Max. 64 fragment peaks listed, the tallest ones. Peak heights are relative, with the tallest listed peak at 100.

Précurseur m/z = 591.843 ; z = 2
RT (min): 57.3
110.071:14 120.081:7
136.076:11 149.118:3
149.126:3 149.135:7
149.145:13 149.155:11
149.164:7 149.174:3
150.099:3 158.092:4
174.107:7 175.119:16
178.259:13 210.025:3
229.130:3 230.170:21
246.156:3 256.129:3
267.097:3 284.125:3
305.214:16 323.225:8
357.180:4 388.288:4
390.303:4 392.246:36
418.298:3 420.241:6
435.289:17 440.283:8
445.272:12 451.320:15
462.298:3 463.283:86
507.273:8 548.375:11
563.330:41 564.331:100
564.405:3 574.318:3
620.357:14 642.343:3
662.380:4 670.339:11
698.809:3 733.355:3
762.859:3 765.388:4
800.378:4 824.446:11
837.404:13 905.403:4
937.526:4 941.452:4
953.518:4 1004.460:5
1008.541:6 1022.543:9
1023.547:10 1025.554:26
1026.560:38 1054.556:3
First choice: [TMTpro]-ISDFGLAR (prob. 0.98)
PTMs: a TMTpro tag on the N-terminus
Molecular formula: C47[13C]7H88N12[15N]2O15
Calculated monoisotopic mass: 1181.6729 Da
Explained intensity: 18%
Cleavages seen: 5 of 7
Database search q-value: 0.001
Species: Mus musculus
Neutral mass: 1181.671 Da
Ions assigned:
120.081: imm. F
158.092: y(1)-NH3
175.119: y(1)
229.130: y(2)-NH3
246.156: y(2)
305.214: intact tag
390.303: a(1)
418.298: b(1)
563.330: y(5)
620.357: b(3)
765.388: y(7)
824.446: b(5)
937.526: b(6)

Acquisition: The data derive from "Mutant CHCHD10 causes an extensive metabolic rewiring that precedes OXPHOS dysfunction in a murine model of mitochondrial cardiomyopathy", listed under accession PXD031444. The sample under study is from Mus musculus. Conditions of this sample: material: heart. Digest: trypsin. Spectra from Orbitrap Fusion Lumos, fragmentation method HCD.